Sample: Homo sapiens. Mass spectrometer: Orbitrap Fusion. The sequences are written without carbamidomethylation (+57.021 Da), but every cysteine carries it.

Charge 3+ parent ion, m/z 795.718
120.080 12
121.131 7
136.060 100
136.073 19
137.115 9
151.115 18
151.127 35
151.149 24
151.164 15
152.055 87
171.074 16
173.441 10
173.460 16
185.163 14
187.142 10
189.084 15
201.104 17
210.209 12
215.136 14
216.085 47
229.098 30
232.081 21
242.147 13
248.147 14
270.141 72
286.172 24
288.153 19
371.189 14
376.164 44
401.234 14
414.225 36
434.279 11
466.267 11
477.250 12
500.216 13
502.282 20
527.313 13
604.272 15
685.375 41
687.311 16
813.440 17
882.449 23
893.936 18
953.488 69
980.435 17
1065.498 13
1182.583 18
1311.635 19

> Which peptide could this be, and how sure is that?
STVLTPMFVETQAS(+79.97)QGTLQTR(+10.01)
Confidence in the match: very strong

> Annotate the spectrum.
120.08 imm. F, 171.07 b2-H2O, 187.14 internal-LT-CO, 189.08 b2, 201.10 internal-PM-CO, 215.14 internal-LT, 229.10 internal-PM, 242.15 internal-LQ, 270.14 b3-H2O, 286.17 y2, 288.15 b3, 376.16 internal-PMF, 401.23 b4, 414.23 y3, 477.25 y9-H3PO4++, 502.28 b5, 527.31 y4, 604.27 internal-PMFVE, 685.38 y6, 813.44 y7, 882.45 y8-H3PO4, 953.49 y9-H3PO4, 980.44 y8, 1182.58 y11-H3PO4, 1311.64 y12-H3PO4